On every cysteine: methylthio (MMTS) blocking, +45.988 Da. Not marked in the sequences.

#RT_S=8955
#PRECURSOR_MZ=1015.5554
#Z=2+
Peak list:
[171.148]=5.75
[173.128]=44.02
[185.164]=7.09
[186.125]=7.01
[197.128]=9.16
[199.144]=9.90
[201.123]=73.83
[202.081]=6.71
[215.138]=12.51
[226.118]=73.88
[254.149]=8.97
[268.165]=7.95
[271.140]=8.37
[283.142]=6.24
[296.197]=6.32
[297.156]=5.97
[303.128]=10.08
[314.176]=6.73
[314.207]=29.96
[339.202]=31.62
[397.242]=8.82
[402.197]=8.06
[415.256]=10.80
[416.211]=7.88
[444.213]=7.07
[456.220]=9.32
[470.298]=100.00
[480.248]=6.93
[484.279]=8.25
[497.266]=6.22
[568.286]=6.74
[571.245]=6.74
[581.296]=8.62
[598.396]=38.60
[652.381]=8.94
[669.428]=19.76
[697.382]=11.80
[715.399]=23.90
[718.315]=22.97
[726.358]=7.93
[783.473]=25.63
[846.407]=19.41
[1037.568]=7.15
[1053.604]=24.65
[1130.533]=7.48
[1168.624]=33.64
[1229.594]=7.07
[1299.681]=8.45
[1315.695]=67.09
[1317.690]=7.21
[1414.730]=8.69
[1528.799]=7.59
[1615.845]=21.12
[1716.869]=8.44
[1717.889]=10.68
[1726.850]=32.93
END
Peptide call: SILTSNVFDGNVNAKPQLL [90%]
Modified residues: none
Formula: C90H148N24O29
Precursor error: +5.8 ppm
Cleavages seen: 11 of 18
From protein: Clathrin heavy chain (CHC1, P22137)
Location: 126-144
Organism: Saccharomyces cerevisiae
Specificity: one end was not made by the enzyme
Order not shown by the fragments: S1-I2, N6-V7, G10-V12, P16-L19
Fragment assignments: 173.128: a2, 197.128: internal LT-H2O, 201.123: b2, 202.081: internal SN, 215.138: internal LT, 226.118: internal PQ, 271.140: internal GNV, 296.197: b3-H2O, 303.128: internal TSN, 314.207: b3, 339.202: internal PQL, 397.242: b4-H2O, 402.197: internal TSNV, 415.256: b4, 416.211: internal LTSN, 470.298: y4, 484.279: b5-H2O, 598.396: y5, 669.428: y6, 697.382: b7-H2O, 715.399: b7, 783.473: y7, 1053.604: y10, 1130.533: b11-H2O, 1168.624: y11, 1315.695: y12, 1528.799: y14, 1615.845: y15, 1716.869: y16

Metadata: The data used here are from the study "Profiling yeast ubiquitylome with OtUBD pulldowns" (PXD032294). Taxonomy: Saccharomyces cerevisiae. Recorded for this sample: material: whole cell lysate, affinity pulldown eluate; medium: YPD; time: mid-exponential phase. Digestion of the proteins employed trypsin. Instrument = Q Exactive.